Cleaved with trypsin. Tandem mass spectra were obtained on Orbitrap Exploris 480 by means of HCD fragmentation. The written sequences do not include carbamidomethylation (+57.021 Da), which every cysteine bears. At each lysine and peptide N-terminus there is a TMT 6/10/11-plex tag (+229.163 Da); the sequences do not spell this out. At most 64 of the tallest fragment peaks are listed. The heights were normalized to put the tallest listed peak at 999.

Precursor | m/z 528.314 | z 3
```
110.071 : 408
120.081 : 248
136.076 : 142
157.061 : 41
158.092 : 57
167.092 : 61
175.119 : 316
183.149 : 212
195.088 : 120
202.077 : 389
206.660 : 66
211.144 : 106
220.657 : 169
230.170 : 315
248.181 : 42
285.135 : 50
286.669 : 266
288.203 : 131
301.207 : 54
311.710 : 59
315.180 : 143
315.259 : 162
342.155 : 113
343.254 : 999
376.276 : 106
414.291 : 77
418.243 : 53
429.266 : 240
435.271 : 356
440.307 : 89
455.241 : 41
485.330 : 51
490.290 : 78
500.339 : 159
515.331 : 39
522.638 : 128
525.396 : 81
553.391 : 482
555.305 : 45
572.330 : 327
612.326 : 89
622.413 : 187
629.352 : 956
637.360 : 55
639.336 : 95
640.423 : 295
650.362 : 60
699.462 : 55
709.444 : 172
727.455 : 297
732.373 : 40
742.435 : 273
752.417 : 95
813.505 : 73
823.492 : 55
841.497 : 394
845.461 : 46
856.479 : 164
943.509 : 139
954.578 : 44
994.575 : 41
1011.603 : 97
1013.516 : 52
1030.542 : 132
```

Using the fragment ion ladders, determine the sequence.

With a charge of 3+, the precursor at m/z 528.314 amounts to 1581.920 Da as a neutral molecule.

y series, read from the C-terminus, beginning at water plus a proton (19.018):
y1 175.119: +156.101 = R
y2 288.203: +113.084 = L/I
y3 435.271: +147.068 = F
y4 572.330: +137.059 = H
y5 629.352: +57.022 = G
y6 742.435: +113.083 = L/I
y7 856.479: +114.044 = N
y8 943.509: +87.030 = S
y9 1030.542: +87.033 = S
From the last y ion to the intact peptide (MH+): 552.39 = a stretch of undetermined residues

Here is the b series, read from the N-terminus and starting from a proton (1.007):
b1 343.254: +342.247 = L/I with the terminal +229.16
b2 440.307: +97.053 = P
b3 553.391: +113.084 = L/I
b4 640.423: +87.032 = S
b5 727.455: +87.032 = S
b6 841.497: +114.042 = N
b7 954.578: +113.081 = L/I
b8 1011.603: +57.025 = G

LPLSSNLGHFLR is the matched peptide, and its calculated mass is 1581.919 Da. These steps cannot tell L from I.

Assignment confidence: confident
Fragment ions:
  110.07 immonium H
  120.08 immonium F
  158.09 y1-NH3
  167.09 int. GH-CO
  175.12 y1
  183.15 int. PL-CO
  195.09 int. GH
  211.14 int. PL
  230.17 whole tag
  285.14 int. HF
  286.67 y4++
  288.20 y2
  315.18 y5++
  315.26 a1
  342.16 int. GHF
  343.25 b1
  418.24 y3-NH3
  435.27 y3
  440.31 b2
  455.24 int. LGHF
  522.64 parent-NH3+++
  525.40 a3
  553.39 b3
  555.31 y4-NH3
  572.33 y4
  612.33 y5-NH3
  622.41 b4-H2O
  629.35 y5
  640.42 b4
  699.46 a5
  709.44 b5-H2O
  727.46 b5
  742.44 y6
  813.51 a6
  823.49 b6-H2O
  841.50 b6
  856.48 y7
  943.51 y8
  954.58 b7
  994.58 b8-NH3
  1011.60 b8
  1013.52 y9-NH3
  1030.54 y9